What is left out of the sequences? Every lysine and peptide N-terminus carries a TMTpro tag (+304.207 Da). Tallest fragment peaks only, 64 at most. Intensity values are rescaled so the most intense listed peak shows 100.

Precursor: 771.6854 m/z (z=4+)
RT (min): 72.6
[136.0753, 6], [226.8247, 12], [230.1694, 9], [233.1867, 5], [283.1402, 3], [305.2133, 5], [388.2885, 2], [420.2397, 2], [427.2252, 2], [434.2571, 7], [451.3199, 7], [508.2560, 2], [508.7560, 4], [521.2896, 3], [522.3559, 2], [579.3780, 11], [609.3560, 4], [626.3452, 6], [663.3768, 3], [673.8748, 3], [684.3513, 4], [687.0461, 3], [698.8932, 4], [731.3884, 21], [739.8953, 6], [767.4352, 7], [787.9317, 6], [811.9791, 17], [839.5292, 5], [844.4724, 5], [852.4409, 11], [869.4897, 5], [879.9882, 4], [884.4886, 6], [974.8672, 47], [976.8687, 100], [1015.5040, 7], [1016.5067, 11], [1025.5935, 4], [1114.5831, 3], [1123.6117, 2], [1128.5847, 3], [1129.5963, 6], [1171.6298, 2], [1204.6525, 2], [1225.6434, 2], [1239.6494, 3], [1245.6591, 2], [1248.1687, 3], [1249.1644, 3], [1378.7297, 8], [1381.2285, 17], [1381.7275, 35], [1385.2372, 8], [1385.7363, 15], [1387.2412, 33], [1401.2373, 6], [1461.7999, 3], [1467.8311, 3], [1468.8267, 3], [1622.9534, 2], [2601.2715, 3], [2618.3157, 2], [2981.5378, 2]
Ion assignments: 731.3884 -> b7(2+); 811.9791 -> y13(2+); 579.3780 -> y3; 451.3199 -> y1; 434.2571 -> b1; 136.0753 -> immonium Y; 787.9317 -> b8(2+); 869.4897 -> y14(2+); 839.5292 -> y5; 844.4724 -> b9(2+); 305.2133 -> tag ion; 879.9882 -> b10(2+); 698.8932 -> y11(2+); 1025.5935 -> y7; 684.3513 -> b3; 609.3560 -> b5(2+); 663.3768 -> y10(2+); 521.2896 -> b2; 687.0461 -> b13(3+); 1114.5831 -> b15-NH3(2+); 673.8748 -> b6(2+); 522.3559 -> y2; 1622.9534 -> y13
Candidate sequences:
  ESYTKEDLLASGRGELFGAK (confidence 99%)
Modified residues: only the fixed ones
Explained intensity: 25%
Bonds covered: 14 of 19
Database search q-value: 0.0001

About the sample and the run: Digestion of the proteins employed trypsin. Instrument used: Orbitrap Fusion Lumos.